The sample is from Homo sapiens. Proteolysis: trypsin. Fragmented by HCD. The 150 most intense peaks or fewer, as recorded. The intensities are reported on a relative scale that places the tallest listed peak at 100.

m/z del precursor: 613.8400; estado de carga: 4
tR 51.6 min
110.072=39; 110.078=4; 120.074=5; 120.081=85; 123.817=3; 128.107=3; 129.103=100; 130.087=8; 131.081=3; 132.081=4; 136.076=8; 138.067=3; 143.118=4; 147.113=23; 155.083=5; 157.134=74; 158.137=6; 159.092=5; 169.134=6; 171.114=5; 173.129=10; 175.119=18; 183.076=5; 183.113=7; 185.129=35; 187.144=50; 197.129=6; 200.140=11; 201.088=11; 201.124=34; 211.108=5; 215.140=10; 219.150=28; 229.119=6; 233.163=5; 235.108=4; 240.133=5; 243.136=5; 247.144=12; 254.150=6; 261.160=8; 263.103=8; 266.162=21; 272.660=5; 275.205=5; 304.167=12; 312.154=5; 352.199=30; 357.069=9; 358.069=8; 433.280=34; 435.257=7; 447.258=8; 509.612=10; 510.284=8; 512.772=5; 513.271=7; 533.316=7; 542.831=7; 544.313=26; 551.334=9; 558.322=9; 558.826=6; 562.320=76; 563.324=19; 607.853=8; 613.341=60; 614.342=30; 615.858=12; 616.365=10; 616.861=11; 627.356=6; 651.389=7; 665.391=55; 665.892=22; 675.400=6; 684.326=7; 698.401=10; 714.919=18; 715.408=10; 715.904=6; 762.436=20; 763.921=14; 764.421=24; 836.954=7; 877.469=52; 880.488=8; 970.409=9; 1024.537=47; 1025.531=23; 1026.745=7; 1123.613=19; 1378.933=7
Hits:
* TLHKAFKGSIFVVFDSIESAKK, 0.90
PTMs: none
Chemical formula: C115H182N28O31
Calculated mass: 2451.3526 Da
Precursor error: -8.8 ppm
Backbone bonds with an ion: 14 of 21
Protein match: Lupus La protein (SSB, P05455)
Position in protein: 145-166
Taxon: Homo sapiens
Precursor neutral mass: 2451.331 Da
Order not shown by the fragments: T1-L2, K4-A5, K7-F11, S19-A20
Marked peaks:
ion	m/z
y1-H2O+	129.103
immonium F	120.081
y5+	562.320
b12++	665.391
y8+	877.469
a2+	187.144
y9+	1024.537
immonium H	110.072
internal SI	201.124
y4+	433.280
b3+	352.199
internal FV-CO	219.150
y5-H2O+	544.313
y1+	147.113
b12++ iso1	665.892
internal HK	266.162
y7+	762.436
y5+ iso1	563.324
y10+	1123.613
b13++	714.919
internal FV	247.144
b11++	615.858
internal KA	200.140
b11++ iso2	616.861
b6+	698.401
b2+	215.140
internal SI-CO	173.129
b11++ iso1	616.365
b5+	551.334
internal FD	263.103
internal IF	261.160
b16-H2O++	880.488
y1-NH3+	130.087
internal SI-H2O	183.113
b5-H2O+	533.316
y9++ iso1	513.271
b2-H2O+	197.129
y6+	675.400
y9++	512.772
y5-H2O++	272.660
y2+	275.205
internal IE	243.136
internal FD-CO	235.108